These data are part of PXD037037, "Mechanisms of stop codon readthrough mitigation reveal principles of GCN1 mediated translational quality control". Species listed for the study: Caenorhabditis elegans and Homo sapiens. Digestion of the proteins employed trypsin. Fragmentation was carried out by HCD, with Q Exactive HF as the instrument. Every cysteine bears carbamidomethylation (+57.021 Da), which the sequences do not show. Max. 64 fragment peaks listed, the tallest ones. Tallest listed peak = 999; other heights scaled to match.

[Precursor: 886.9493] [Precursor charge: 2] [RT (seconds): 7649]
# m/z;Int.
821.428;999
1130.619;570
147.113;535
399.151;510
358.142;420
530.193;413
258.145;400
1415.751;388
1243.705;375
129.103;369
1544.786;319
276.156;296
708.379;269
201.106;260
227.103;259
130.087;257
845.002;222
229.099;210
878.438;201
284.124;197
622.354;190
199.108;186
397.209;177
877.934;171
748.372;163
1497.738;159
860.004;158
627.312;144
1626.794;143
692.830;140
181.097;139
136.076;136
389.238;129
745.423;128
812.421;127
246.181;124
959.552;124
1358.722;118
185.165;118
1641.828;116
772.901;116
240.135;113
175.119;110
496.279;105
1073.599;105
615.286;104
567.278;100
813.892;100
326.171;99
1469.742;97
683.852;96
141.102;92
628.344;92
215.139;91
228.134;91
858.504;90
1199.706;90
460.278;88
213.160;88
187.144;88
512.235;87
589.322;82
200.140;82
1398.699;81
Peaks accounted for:
147.113: y1
276.156: y2
389.238: y3
460.278: y4
589.322: y5
745.423: y6
858.504: y7
959.552: y8
1073.599: y9
1130.619: y10
1243.705: y11
622.354: y11(2+)
1358.722: y12
1415.751: y13
708.379: y13(2+)
1544.786: y14
772.901: y14(2+)
1641.828: y15
821.428: y15(2+)
229.099: b2
358.142: b3
530.193: b5
692.830: b13(2+)
1497.738: b14
1626.794: b15
813.892: b15(2+)
129.103: y1-H2O
130.087: y1-NH3
258.145: y2-H2O
812.421: y15-H2O(2+)
201.106: a2
1469.742: a14
877.934: prec-H2O(2+)
878.438: prec-NH3(2+)
187.144: int TI-CO
199.108: int PE-CO
215.139: int TI
227.103: int PE
284.124: int PEG
399.151: int PEGD
512.235: int PEGDL
Best match: MPEGDLGNTIREALEK, 0.99
Modified residues: none
Matched intensity: 78%
Backbone bonds with an ion: 15 of 15
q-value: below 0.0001
Protein: Eukaryotic translation initiation factor 5A-1 (iff-1, P34563)
Position in protein: 119-134
Neutral mass: 1771.884 Da
Residues whose order the peaks leave open: none